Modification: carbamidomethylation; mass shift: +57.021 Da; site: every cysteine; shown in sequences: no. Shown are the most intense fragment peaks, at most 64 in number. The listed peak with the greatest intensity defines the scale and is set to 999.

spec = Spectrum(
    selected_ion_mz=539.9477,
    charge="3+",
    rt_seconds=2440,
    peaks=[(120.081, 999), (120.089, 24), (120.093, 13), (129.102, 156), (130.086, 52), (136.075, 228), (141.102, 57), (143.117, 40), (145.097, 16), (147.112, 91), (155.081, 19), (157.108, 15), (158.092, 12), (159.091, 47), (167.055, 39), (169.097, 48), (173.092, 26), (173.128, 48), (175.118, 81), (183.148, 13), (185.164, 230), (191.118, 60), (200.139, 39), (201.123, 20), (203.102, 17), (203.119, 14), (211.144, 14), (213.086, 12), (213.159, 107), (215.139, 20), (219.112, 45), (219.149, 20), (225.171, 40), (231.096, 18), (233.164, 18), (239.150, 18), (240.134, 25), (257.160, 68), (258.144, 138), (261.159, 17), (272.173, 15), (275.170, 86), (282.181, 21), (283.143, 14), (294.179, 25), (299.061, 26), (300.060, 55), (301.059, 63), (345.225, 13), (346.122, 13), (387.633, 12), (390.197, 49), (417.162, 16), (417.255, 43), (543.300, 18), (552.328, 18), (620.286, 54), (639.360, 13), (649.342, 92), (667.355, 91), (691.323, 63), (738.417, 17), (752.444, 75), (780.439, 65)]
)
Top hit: RLFYSLFATEDQK, near certain
Chemical formula: C75H112N18O22
Theoretical neutral mass: 1616.8199 Da
Error: +0.9 ppm
Backbone bonds with an ion: 8 of 12
Protein match: enoyl-CoA hydratase (LMG27198_28830, A0A9W6LSX1)
Annotated peaks: 120.081: Imm-F, 136.075: Imm-Y, 129.102: y(1)-H2O, 258.144: y(2)-NH3, 649.342: b(5)-H2O, 667.355: b(5), 147.112: y(1), 275.170: y(2), 752.444: a(6), 257.160: y(2)-H2O, 780.439: b(6), 691.323: y(6), 191.118: int(FA-CO), 620.286: y(5), 130.086: y(1)-NH3, 390.197: y(3), 173.128: int(SL-CO), 219.112: int(FA), 417.255: b(3), 173.092: int(AT), 201.123: int(SL), 155.081: int(AT-H2O), 233.164: int(LF-CO), 231.096: int(TE), 203.102: int(TE-CO), 261.159: int(LF), 417.162: int(ATED), 145.097: int(AT-CO), 639.360: a(5), 346.122: int(TED), 213.086: int(TE-H2O)

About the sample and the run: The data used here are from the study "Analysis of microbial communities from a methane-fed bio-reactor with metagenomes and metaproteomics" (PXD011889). Sample details: organism: bioreactor microbial community (Methylocystis, Pseudoxanthomonas, Meiothermus); treatment: methane with selenate as electron acceptor. Enzyme used for proteolysis: trypsin. How were the spectra acquired? On Q Exactive Plus, using HCD.